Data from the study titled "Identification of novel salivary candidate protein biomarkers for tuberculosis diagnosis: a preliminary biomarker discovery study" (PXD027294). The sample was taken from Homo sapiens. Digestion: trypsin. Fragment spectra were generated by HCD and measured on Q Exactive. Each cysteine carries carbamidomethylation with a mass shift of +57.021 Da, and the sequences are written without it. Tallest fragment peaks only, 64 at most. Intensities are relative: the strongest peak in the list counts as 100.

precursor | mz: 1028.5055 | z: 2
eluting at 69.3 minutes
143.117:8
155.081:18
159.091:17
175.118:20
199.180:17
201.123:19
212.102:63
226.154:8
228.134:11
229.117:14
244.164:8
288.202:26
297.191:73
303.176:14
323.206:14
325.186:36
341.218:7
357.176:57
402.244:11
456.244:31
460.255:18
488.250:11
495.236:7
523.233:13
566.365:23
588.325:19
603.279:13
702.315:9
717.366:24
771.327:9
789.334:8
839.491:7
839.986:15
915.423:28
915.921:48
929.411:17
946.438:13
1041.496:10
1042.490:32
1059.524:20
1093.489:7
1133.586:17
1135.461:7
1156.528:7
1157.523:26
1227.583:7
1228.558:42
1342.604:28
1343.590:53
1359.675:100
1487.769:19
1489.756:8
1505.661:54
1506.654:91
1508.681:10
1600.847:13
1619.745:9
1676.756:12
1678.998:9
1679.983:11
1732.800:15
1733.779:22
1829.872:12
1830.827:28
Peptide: no peptide assigned